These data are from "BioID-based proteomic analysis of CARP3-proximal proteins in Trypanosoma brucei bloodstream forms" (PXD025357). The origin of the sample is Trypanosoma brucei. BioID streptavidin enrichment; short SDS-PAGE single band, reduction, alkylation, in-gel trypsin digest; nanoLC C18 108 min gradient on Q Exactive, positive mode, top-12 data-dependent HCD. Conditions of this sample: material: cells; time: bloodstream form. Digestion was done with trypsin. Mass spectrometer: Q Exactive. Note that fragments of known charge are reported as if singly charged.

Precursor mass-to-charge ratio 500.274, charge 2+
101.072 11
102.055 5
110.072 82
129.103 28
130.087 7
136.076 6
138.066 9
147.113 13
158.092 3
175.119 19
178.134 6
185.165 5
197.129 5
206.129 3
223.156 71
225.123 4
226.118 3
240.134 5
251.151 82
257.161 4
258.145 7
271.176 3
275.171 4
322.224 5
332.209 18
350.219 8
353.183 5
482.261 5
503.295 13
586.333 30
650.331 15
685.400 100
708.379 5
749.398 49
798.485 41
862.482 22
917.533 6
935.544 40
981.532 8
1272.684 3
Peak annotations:
y1 +R 175.119
y5 503.295
y6 +M[Oxidation] 650.331
y7 +V 749.398
y8 +L 862.482
b2 +HL 251.151
b3 +V 350.219
y1-NH3 158.092
y2-NH3 271.176
y6-CH4SO 586.333
y7-CH4SO 685.400
y8-CH4SO 798.485
b3-H2O 332.209
a2 223.156
a3 322.224
imm H 110.072
Candidates, best first:
1) HLVM[Oxidation]GSAIR (high, 99%)
Elemental formula: C42H74N14O12S
Calculated mass: 998.5331 Da
Intensity explained: 74%
Backbone bonds with an ion: 5 of 8
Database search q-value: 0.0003
Species: Trypanosoma brucei
Neutral mass: 998.533 Da
Order not fixed by the main ion series: G5-I8